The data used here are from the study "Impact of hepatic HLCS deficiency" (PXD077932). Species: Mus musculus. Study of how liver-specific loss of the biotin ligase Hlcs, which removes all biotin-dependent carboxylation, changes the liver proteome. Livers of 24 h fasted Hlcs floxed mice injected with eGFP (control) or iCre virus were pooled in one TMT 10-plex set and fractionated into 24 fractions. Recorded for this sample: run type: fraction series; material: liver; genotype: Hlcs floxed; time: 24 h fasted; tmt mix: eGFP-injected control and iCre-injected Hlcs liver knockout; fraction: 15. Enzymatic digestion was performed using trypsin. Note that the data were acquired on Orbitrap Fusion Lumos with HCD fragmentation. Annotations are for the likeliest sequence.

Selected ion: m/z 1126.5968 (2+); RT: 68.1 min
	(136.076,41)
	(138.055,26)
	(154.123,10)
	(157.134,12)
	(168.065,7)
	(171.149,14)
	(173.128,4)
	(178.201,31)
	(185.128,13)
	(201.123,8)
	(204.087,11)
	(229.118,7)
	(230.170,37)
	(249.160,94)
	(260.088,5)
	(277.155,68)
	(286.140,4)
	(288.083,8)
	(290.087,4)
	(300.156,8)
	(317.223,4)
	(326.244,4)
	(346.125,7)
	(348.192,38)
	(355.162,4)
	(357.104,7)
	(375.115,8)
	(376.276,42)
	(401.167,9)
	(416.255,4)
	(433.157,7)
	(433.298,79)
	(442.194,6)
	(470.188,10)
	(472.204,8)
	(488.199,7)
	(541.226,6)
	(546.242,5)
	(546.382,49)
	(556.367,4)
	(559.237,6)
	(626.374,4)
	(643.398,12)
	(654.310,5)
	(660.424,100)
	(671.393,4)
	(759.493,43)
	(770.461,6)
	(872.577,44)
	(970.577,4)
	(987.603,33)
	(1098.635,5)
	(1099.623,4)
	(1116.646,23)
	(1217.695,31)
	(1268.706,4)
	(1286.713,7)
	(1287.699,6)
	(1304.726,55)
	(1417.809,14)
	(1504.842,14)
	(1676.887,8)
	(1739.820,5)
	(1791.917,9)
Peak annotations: 376.276 y1, 433.298 y2, 546.382 y3, 660.424 y4, 759.493 y5, 872.577 y6, 987.603 y7, 1116.646 y8, 1217.695 y9, 1304.726 y10, 1417.809 y11, 1504.842 y12, 1676.887 y14, 1791.917 y15, 277.155 b2, 348.192 b3, 643.398 y4-NH3, 970.577 y7-NH3, 1098.635 y8-H2O, 1099.623 y8-NH3, 1286.713 y10-H2O, 1287.699 y10-NH3, 249.160 a2, 157.134 internal IA-CO, 173.128 internal SL-CO, 185.128 internal IA, 201.123 internal SL, 229.118 internal LD, 260.088 internal GDS, 286.140 internal LDG, 288.083 internal DGD, 300.156 internal ALD, 346.125 internal TED, 375.115 internal DGDS, 401.167 internal LDGD, 433.157 internal STED, 136.076 Y immonium, 230.170 cleaved tag
Proposed sequence: YIALDGDSLSTEDLVNLGK(+229.16) (99%)
Mods: a TMT 6/10/11-plex tag on K19
Explained intensity: 82%
Cleavages seen: 16 of 18
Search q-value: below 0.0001
Source protein: Histidine ammonia-lyase (Hal, P35492)
Location: 113-131
Protein's organism: Mus musculus
Observed mass: 2251.179 Da
Order taken from the database: Y1-I2, G6-D7